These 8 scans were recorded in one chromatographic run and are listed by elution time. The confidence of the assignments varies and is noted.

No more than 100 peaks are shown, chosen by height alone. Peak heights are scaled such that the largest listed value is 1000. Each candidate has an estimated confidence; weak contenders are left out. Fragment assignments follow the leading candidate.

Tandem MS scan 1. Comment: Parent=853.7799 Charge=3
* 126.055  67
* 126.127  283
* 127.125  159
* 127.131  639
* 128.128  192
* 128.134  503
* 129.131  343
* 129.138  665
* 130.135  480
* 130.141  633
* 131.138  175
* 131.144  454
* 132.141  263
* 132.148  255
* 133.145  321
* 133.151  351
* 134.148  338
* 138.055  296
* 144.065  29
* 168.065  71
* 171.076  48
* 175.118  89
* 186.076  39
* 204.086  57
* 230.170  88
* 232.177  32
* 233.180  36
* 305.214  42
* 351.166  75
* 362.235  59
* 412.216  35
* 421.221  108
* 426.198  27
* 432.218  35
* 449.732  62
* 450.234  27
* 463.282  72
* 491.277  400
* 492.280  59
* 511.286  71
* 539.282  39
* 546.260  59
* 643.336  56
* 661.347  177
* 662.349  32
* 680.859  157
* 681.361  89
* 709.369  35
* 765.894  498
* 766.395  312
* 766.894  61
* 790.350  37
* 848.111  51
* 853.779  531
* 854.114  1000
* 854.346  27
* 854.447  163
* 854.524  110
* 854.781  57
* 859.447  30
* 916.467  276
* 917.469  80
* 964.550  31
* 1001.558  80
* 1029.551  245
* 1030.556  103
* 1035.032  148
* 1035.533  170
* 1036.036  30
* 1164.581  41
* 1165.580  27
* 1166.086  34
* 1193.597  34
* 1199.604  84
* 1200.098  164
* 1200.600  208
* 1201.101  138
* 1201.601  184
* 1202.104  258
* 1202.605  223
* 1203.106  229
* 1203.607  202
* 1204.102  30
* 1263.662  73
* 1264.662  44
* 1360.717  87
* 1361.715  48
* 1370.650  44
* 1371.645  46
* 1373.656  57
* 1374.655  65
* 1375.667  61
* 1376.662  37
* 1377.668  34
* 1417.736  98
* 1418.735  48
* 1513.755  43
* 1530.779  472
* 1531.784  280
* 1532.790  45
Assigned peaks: none
First choice: no confident match

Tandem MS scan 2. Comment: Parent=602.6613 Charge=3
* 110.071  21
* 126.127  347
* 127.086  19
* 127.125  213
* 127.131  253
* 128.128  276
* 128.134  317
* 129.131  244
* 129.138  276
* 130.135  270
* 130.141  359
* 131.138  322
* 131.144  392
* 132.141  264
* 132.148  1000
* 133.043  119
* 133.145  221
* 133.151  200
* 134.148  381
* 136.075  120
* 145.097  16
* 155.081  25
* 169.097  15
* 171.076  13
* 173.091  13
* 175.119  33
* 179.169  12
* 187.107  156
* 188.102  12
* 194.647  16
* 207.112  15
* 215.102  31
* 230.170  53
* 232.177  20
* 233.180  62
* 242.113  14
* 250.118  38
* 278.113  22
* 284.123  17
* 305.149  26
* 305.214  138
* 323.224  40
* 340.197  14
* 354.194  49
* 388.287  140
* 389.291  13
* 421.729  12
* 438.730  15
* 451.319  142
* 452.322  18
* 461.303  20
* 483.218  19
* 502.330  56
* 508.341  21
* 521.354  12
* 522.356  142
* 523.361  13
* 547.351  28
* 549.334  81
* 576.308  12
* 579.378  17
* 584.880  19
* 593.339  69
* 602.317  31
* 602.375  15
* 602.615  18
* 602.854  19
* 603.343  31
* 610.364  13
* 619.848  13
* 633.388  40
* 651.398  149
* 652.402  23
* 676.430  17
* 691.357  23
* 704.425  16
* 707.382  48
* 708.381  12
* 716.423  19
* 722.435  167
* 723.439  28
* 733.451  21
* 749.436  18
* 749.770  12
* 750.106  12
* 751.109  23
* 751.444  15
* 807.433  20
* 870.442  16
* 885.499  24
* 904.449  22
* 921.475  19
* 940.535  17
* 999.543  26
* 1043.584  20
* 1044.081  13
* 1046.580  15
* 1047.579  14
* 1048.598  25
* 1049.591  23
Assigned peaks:
m/z 126.127: reporter ion
m/z 127.125: reporter ion
m/z 127.131: reporter ion
m/z 128.128: reporter ion
m/z 128.134: reporter ion
m/z 129.131: reporter ion
m/z 129.138: reporter ion
m/z 130.135: reporter ion
m/z 130.141: reporter ion
m/z 131.138: reporter ion
m/z 131.144: reporter ion
m/z 132.141: reporter ion
m/z 132.148: reporter ion
m/z 133.043: immonium C(cam)
m/z 133.145: reporter ion
m/z 133.151: reporter ion
m/z 134.148: reporter ion
m/z 136.075: immonium Y
m/z 187.107: a2
m/z 215.102: b2
m/z 305.214: intact tag
m/z 451.319: y1
m/z 452.322: y1 13C
m/z 522.356: y2
m/z 523.361: y2 13C
m/z 633.388: y3-18
m/z 651.398: y3
m/z 652.402: y3 13C
m/z 704.425: y4-18
m/z 707.382: internal-C(+57.02)K(+304.21)N
m/z 708.381: internal-C(+57.02)K(+304.21)N 13C
m/z 716.423: y7^2
m/z 722.435: y4
m/z 723.439: y4 13C
m/z 807.433: b4
m/z 870.442: internal-C(+57.02)K(+304.21)NY
m/z 885.499: y5
m/z 904.449: b5-17
m/z 921.475: b5
m/z 999.543: y6
First choice: DVC(+57.02)K(+304.21)NYAEAK(+304.21) 99%
Elemental formula: C66[13C]14H130N16[15N]4O24S | Theoretical neutral mass: 1804.9639 Da | From protein: Albumin (ALB, P02768)

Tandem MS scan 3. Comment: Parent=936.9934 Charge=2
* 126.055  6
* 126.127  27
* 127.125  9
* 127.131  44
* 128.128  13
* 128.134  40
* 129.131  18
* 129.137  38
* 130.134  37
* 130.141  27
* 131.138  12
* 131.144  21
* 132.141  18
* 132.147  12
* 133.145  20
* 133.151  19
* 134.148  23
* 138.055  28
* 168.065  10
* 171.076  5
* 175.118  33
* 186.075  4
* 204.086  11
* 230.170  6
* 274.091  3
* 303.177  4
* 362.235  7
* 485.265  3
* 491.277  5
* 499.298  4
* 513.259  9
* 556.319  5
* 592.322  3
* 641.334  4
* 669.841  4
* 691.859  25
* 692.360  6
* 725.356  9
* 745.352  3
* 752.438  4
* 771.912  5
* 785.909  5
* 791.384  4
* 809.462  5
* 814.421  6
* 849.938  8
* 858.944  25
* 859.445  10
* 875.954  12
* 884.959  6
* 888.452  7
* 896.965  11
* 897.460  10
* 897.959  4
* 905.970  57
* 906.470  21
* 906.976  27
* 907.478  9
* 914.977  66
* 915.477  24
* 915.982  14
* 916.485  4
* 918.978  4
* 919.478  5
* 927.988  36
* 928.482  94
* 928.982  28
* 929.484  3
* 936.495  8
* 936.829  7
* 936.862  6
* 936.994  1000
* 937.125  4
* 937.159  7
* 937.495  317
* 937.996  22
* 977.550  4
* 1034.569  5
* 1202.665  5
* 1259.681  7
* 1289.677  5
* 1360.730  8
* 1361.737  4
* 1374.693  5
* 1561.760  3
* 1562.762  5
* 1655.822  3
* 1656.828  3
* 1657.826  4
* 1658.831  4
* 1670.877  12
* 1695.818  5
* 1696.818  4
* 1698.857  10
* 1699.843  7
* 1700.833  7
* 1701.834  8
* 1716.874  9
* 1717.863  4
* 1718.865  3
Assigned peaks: none
First choice: none found

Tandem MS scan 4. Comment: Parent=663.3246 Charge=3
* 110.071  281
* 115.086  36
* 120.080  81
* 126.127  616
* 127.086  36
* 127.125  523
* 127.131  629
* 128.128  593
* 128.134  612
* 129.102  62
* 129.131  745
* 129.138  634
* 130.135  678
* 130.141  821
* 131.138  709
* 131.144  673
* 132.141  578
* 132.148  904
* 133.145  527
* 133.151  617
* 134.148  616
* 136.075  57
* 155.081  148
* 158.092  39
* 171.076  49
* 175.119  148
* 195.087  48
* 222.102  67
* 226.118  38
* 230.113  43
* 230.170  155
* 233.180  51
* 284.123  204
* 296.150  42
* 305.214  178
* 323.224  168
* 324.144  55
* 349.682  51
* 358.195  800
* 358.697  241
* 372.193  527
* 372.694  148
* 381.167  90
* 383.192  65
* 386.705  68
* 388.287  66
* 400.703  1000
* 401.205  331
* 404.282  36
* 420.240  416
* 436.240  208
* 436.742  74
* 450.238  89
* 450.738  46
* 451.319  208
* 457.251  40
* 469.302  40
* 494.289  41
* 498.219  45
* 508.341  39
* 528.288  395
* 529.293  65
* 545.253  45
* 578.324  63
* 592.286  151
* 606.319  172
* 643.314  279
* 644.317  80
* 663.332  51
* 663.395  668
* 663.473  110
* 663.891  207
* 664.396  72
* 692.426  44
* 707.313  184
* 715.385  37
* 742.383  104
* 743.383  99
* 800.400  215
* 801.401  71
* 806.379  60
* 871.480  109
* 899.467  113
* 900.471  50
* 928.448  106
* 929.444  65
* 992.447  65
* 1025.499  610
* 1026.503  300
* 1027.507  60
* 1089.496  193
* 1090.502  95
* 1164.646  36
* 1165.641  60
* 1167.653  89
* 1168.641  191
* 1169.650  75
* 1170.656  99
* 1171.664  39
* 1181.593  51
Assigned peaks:
m/z 110.071: immonium H
m/z 126.127: reporter ion
m/z 127.125: reporter ion
m/z 127.131: reporter ion
m/z 128.128: reporter ion
m/z 128.134: reporter ion
m/z 129.131: reporter ion
m/z 129.138: reporter ion
m/z 130.135: reporter ion
m/z 130.141: reporter ion
m/z 131.138: reporter ion
m/z 131.144: reporter ion
m/z 132.141: reporter ion
m/z 132.148: reporter ion
m/z 133.145: reporter ion
m/z 133.151: reporter ion
m/z 134.148: reporter ion
m/z 158.092: y1-17
m/z 175.119: y1
m/z 284.123: internal-PGQ(+0.98)
m/z 305.214: intact tag
m/z 372.193: b3^2
m/z 372.694: b3^2 13C
m/z 381.167: internal-WHG
m/z 383.192: internal-VPGQ(+0.98)
m/z 400.703: b4^2
m/z 401.205: b4^2 13C
m/z 420.240: b1
m/z 450.238: b5^2
m/z 450.738: b5^2 13C
m/z 457.251: y5-64
m/z 498.219: internal-PGQ(+0.98)VD
m/z 528.288: y6-64
m/z 529.293: y6-64 13C
m/z 545.253: y11^2
m/z 578.324: a2
m/z 592.286: y6
m/z 606.319: b2
m/z 643.314: y7-64
m/z 644.317: y7-64 13C
m/z 707.313: y7
m/z 715.385: a3
m/z 742.383: y8-64
m/z 743.383: y8-64 13C
m/z 800.400: b4
m/z 801.401: b4 13C
m/z 806.379: y8
m/z 899.467: b5
m/z 900.471: b5 13C
m/z 928.448: y10-64
m/z 929.444: y10-64 13C
m/z 992.447: y10
m/z 1025.499: y11-64
m/z 1026.503: y11-64 13C
m/z 1027.507: y11-64 13C2
m/z 1089.496: y11
m/z 1090.502: y11 13C
m/z 1181.593: y13-64
First choice: (+304.21)-DWHGVPGQ(+0.98)VDAAM(+15.99)AGR 95%
Elemental formula: C79[13C]7H131N23[15N]2O27S | Theoretical neutral mass: 1986.9543 Da | From protein: Vitronectin (VTN, P04004)

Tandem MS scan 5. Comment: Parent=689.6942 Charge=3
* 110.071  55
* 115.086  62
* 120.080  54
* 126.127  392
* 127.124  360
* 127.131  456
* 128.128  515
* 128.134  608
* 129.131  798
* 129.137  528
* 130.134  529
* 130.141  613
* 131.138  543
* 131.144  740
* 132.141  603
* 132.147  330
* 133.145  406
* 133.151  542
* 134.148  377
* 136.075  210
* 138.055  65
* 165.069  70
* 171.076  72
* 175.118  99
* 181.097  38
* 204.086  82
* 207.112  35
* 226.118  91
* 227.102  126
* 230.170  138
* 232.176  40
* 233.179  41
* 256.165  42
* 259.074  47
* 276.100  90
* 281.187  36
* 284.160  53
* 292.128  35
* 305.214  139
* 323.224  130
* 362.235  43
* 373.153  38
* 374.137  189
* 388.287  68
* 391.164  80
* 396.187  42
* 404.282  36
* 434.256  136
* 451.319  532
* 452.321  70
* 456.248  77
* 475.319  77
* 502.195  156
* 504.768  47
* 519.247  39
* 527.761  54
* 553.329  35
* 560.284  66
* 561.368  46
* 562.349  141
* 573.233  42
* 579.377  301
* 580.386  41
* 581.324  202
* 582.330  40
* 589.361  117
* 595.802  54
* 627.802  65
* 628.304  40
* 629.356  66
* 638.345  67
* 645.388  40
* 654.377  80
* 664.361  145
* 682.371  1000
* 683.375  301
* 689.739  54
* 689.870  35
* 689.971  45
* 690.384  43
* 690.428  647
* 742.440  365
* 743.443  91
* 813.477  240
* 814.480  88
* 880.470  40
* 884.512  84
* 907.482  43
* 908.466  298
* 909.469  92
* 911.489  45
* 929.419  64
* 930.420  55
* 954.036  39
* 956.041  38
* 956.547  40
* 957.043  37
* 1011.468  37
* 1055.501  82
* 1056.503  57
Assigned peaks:
m/z 120.080: immonium F
m/z 126.127: reporter ion
m/z 127.124: reporter ion
m/z 127.131: reporter ion
m/z 128.128: reporter ion
m/z 128.134: reporter ion
m/z 129.131: reporter ion
m/z 129.137: reporter ion
m/z 130.134: reporter ion
m/z 130.141: reporter ion
m/z 131.138: reporter ion
m/z 131.144: reporter ion
m/z 132.141: reporter ion
m/z 132.147: reporter ion
m/z 133.145: reporter ion
m/z 133.151: reporter ion
m/z 134.148: reporter ion
m/z 136.075: immonium Y
m/z 227.102: internal-PQ(+0.98)
m/z 276.100: internal-M(+15.99)Q
m/z 292.128: internal-YQ
m/z 305.214: intact tag
m/z 374.137: internal-PQ(+0.98)M(+15.99)
m/z 434.256: b1
m/z 451.319: y1
m/z 452.321: y1 13C
m/z 502.195: internal-PQ(+0.98)M(+15.99)Q
m/z 553.329: a2
m/z 561.368: y2-18
m/z 562.349: y2-17
m/z 573.233: internal-PQ(+0.98)M(+15.99)QA
m/z 579.377: y2
m/z 581.324: b2
m/z 582.330: b2 13C
m/z 654.377: a3
m/z 664.361: b3-18
m/z 682.371: b3
m/z 683.375: b3 13C
m/z 742.440: y3
m/z 743.443: y3 13C
m/z 813.477: y4
m/z 814.480: y4 13C
m/z 880.470: a5
m/z 884.512: y5
m/z 908.466: b5
m/z 909.469: b5 13C
m/z 1055.501: b6
m/z 1056.503: b6 13C
First choice: (+304.21)-EFTPQ(+0.98)M(+15.99)QAAYQK(+304.21) 95%
Elemental formula: C80[13C]14H145N17[15N]4O28S | Theoretical neutral mass: 2066.0640 Da | From protein: Hemoglobin subunit delta (HBD, P02042)

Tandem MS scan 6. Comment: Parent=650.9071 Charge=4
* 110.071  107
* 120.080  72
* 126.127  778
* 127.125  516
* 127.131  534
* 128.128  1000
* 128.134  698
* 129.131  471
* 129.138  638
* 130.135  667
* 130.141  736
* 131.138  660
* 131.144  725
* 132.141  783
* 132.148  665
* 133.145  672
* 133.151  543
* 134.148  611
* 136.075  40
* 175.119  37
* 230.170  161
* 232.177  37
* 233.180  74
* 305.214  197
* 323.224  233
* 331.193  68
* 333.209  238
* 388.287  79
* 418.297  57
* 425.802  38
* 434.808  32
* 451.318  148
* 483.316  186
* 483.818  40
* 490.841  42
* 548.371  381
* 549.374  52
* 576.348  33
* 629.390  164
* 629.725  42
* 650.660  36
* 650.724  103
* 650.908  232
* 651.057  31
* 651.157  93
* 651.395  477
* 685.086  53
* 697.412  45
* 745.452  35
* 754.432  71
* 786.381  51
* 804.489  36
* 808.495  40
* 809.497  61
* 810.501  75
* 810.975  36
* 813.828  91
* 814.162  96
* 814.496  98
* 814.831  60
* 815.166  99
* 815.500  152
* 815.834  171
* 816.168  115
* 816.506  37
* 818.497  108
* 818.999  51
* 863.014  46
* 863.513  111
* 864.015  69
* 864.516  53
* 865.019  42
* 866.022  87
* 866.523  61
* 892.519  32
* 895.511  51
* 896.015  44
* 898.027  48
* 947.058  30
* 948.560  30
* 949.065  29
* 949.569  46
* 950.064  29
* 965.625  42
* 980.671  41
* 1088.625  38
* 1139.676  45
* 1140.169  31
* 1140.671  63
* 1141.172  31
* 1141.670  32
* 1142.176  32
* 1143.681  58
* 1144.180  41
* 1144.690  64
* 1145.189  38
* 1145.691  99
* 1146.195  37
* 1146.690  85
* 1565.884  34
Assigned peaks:
m/z 126.127: reporter ion
m/z 127.125: reporter ion
m/z 127.131: reporter ion
m/z 128.128: reporter ion
m/z 128.134: reporter ion
m/z 129.131: reporter ion
m/z 129.138: reporter ion
m/z 130.135: reporter ion
m/z 130.141: reporter ion
m/z 131.138: reporter ion
m/z 131.144: reporter ion
m/z 132.141: reporter ion
m/z 132.148: reporter ion
m/z 133.145: reporter ion
m/z 133.151: reporter ion
m/z 134.148: reporter ion
m/z 305.214: intact tag
m/z 418.297: b1
m/z 425.802: b2^2
m/z 451.318: y1
m/z 483.316: b3^2
m/z 483.818: b3^2 13C
m/z 490.841: y3^2
m/z 548.371: y2
m/z 549.374: y2 13C
m/z 576.348: b5^2
m/z 650.908: precursor^4
m/z 651.157: precursor^4 13C
m/z 685.086: b10^3
m/z 697.412: b7^2
m/z 754.432: b8^2
m/z 809.497: y9-18^2
m/z 810.975: b9^2
m/z 818.497: y9^2
m/z 818.999: y9^2 13C
m/z 965.625: b3
m/z 980.671: y3
First choice: (+304.21)-LK(+304.21)N(+0.98)GELENIK(+304.21)PK(+304.21) 99%
Elemental formula: C93[13C]28H206N20[15N]8O32 | Theoretical neutral mass: 2599.6055 Da | From protein: Platelet-activating factor acetylhydrolase IB subunit alpha2 (PAFAH1B2, P68402)

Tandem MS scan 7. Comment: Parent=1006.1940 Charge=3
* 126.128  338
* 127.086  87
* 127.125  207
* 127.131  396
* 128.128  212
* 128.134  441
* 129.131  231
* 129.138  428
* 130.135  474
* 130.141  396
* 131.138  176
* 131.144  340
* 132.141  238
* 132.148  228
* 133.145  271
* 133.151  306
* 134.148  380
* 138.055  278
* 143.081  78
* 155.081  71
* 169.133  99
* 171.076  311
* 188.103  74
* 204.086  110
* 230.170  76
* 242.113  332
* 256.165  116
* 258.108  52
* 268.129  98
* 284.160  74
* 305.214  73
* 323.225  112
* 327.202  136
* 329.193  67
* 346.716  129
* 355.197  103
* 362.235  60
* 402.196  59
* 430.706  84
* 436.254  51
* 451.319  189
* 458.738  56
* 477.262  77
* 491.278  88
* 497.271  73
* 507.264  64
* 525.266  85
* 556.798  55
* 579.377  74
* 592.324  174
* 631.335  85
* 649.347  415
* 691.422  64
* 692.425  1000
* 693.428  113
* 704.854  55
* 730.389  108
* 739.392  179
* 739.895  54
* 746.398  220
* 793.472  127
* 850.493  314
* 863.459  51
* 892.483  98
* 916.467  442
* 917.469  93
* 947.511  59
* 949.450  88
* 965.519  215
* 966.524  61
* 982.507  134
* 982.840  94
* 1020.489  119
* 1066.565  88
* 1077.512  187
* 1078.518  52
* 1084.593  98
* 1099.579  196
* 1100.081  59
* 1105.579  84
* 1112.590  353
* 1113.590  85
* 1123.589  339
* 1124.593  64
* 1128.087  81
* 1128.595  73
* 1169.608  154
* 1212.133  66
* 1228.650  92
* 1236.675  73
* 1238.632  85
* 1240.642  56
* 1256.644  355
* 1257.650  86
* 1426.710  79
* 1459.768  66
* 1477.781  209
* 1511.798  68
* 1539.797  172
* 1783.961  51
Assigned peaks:
m/z 126.128: reporter ion
m/z 127.086: internal-GP-28
m/z 127.125: reporter ion
m/z 127.131: reporter ion
m/z 128.128: reporter ion
m/z 128.134: reporter ion
m/z 129.131: reporter ion
m/z 129.138: reporter ion
m/z 130.135: reporter ion
m/z 130.141: reporter ion
m/z 131.138: reporter ion
m/z 131.144: reporter ion
m/z 132.141: reporter ion
m/z 132.148: reporter ion
m/z 133.145: reporter ion
m/z 133.151: reporter ion
m/z 134.148: reporter ion
m/z 143.081: internal-P(+15.99)G-28
m/z 155.081: internal-GP
m/z 171.076: internal-P(+15.99)G
m/z 242.113: internal-P(+15.99)GA
m/z 258.108: internal-GSP(+15.99)
m/z 268.129: internal-GPP(+15.99)
m/z 284.160: internal-P(+15.99)GL
m/z 305.214: intact tag
m/z 346.716: y4^2
m/z 355.197: internal-LP(+15.99)GA
m/z 362.235: b1
m/z 451.319: y1
m/z 491.278: b2
m/z 525.266: internal-P(+15.99)GLP(+15.99)GA
m/z 579.377: y3
m/z 592.324: b3
m/z 631.335: b4-18
m/z 649.347: b4
m/z 692.425: y4
m/z 693.428: y4 13C
m/z 730.389: y13-18^2
m/z 739.392: y13^2
m/z 739.895: y13^2 13C
m/z 746.398: b5
m/z 793.472: y5
m/z 850.493: y6
m/z 916.467: b7
m/z 917.469: b7 13C
m/z 947.511: y7-18
m/z 965.519: y7
m/z 966.524: y7 13C
m/z 1066.565: y8
m/z 1084.593: a9
m/z 1105.579: y9-18
m/z 1112.590: b9
m/z 1113.590: b9 13C
m/z 1123.589: y9
m/z 1124.593: y9 13C
m/z 1169.608: b10
m/z 1228.650: a11
m/z 1236.675: y10
m/z 1238.632: b11-18
m/z 1256.644: b11
m/z 1257.650: b11 13C
m/z 1426.710: b13
m/z 1459.768: y13-18
m/z 1477.781: y13
m/z 1511.798: a14
m/z 1539.797: b14
First choice: (+304.21)-GETGPP(+15.99)GPVGSP(+15.99)GLP(+15.99)GAIGTDGTP(+15.99)GAK(+304.21) 75%; or other 25%

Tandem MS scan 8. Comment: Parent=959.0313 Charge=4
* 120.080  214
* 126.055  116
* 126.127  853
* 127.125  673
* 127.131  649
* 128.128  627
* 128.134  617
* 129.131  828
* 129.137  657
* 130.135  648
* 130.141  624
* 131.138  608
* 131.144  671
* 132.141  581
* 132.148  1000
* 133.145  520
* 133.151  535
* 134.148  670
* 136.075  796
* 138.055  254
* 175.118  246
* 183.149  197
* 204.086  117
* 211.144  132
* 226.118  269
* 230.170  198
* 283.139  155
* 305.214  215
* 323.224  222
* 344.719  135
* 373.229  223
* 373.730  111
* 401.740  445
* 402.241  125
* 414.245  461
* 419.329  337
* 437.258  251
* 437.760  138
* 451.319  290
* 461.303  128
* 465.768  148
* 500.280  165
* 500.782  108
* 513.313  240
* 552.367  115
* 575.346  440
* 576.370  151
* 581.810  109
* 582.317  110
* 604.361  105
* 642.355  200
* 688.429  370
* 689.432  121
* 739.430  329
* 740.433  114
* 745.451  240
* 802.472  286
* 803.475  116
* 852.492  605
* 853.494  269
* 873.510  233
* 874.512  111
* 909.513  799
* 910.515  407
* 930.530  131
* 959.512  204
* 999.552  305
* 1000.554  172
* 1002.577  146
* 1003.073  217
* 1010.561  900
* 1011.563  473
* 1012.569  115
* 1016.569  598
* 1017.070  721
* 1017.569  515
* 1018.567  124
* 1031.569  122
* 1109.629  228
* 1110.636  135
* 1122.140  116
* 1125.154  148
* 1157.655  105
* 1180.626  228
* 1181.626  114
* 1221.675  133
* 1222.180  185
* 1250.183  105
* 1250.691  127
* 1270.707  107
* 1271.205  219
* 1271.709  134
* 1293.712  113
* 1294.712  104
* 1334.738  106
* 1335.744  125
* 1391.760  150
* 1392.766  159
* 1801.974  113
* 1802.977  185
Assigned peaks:
m/z 126.127: reporter ion
m/z 127.125: reporter ion
m/z 127.131: reporter ion
m/z 128.128: reporter ion
m/z 128.134: reporter ion
m/z 129.131: reporter ion
m/z 129.137: reporter ion
m/z 130.135: reporter ion
m/z 130.141: reporter ion
m/z 131.138: reporter ion
m/z 131.144: reporter ion
m/z 132.141: reporter ion
m/z 132.148: reporter ion
m/z 133.145: reporter ion
m/z 133.151: reporter ion
m/z 134.148: reporter ion
m/z 136.075: immonium Y
m/z 175.118: y1
m/z 183.149: internal-PL-28
m/z 211.144: internal-PL
m/z 226.118: internal-PQ
m/z 283.139: internal-GPQ
m/z 305.214: intact tag
m/z 414.245: y4
m/z 461.303: b2
m/z 513.313: y5
m/z 575.346: b3
m/z 576.370: internal-E(+14.02)K(+304.21)
m/z 642.355: y6
m/z 688.429: b4
m/z 689.432: b4 13C
m/z 739.430: internal-YE(+14.02)K(+304.21)
m/z 740.433: internal-YE(+14.02)K(+304.21) 13C
m/z 745.451: b5
m/z 802.472: b6
m/z 803.475: b6 13C
m/z 852.492: y8
m/z 853.494: y8 13C
m/z 873.510: b7
m/z 874.512: b7 13C
m/z 909.513: y9
m/z 910.515: y9 13C
m/z 930.530: b8
m/z 999.552: b9-18
m/z 1000.554: b9-18 13C
m/z 1010.561: y10
m/z 1011.563: y10 13C
m/z 1012.569: y10 13C2
m/z 1016.569: b14^2
m/z 1017.070: b14^2 13C
m/z 1017.569: b14^2 13C2
m/z 1109.629: y11
m/z 1110.636: y11 13C
m/z 1180.626: b10
m/z 1181.626: b10 13C
m/z 1221.675: b18^2
m/z 1222.180: b18^2 13C
m/z 1250.183: b19^2
m/z 1250.691: b19^2 13C
m/z 1270.707: y21^2
m/z 1271.205: y21^2 13C
m/z 1271.709: y21^2 13C2
m/z 1293.712: b11
m/z 1294.712: b11 13C
m/z 1334.738: y13
m/z 1335.744: y13 13C
m/z 1391.760: y14
m/z 1392.766: y14 13C
m/z 1801.974: y18
m/z 1802.977: y18 13C
First choice: (+304.21)-GVNIGGAGSYIYE(+14.02)K(+304.21)PLAEGPQVTGPIEVPAAR 90%
Elemental formula: C161[13C]14H280N40[15N]4O51 | Theoretical neutral mass: 3832.1020 Da | From protein: Cysteine-rich protein 2 (CRIP2, P52943)

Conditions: Organism of origin: Homo sapiens. The digest was prepared with trypsin. Instrument: Orbitrap Exploris 480, HCD.